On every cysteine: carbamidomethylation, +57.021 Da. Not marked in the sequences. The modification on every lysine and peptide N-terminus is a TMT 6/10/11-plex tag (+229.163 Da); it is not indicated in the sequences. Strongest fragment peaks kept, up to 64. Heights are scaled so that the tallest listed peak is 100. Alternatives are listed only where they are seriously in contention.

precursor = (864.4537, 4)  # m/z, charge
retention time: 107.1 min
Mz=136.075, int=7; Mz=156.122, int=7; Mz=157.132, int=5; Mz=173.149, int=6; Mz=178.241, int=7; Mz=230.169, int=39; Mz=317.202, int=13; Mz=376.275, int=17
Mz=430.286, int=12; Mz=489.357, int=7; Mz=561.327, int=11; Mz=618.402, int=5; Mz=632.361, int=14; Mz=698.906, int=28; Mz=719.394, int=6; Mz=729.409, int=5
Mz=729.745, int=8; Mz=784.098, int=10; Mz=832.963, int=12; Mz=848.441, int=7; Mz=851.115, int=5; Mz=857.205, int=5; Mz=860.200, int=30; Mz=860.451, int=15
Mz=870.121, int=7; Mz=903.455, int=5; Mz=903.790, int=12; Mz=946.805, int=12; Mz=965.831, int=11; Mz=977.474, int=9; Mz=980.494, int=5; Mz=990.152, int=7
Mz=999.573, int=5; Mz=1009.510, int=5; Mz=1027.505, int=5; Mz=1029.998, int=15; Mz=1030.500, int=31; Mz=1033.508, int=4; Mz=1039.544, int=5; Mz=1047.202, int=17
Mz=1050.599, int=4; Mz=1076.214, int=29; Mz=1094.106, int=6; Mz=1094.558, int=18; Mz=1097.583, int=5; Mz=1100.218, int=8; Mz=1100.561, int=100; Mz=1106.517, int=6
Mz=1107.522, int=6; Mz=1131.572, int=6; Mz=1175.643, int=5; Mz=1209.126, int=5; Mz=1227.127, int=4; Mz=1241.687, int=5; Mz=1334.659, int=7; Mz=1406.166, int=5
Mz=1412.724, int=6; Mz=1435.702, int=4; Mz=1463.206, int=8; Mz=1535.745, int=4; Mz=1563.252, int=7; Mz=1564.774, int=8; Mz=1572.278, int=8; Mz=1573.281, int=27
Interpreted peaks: 230.169 [cleaved tag] | 1030.500 [b14 2+ isotope] | 860.200 [parent-NH3 4+] | 698.906 [y7 2+] | 376.275 [y1] | 860.451 [b16 3+] | 1029.998 [b14 2+] | 632.361 [b4] | 317.202 [b1] | 430.286 [b2] | 903.790 [b17 3+ isotope] | 561.327 [b3] | 977.474 [b7] | 729.745 [y12 3+ isotope] | 848.441 [b6] | 136.075 [Y immonium] | 489.357 [y2] | 1107.522 [b8 isotope] | 719.394 [b5] | 1106.517 [b8] | 903.455 [b17 3+] | 1039.544 [y6] | 729.409 [y12 3+] | 618.402 [y3] | 999.573 [y10 2+]
Best match: SLMASEEEYSTKEDKYEEEIK (prob. 99%)
Mods: only the fixed ones
Elemental formula: C140[13C]16H248N28[15N]4O52S
Precursor error: -0.8 ppm
Share of listed intensity explained: 44%
Cleavages seen: 17 of 20
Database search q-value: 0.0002
Source protein: Tropomyosin 2 (TPM2, A0ABI7X2V9)
Location: 206-226
Species: Felis catus

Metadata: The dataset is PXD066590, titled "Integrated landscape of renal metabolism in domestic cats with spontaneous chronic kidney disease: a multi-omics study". The analysed material came from Felis catus. The sample: material: kidney cortex. Protease for the digest: trypsin. Instrument | Orbitrap Fusion Lumos.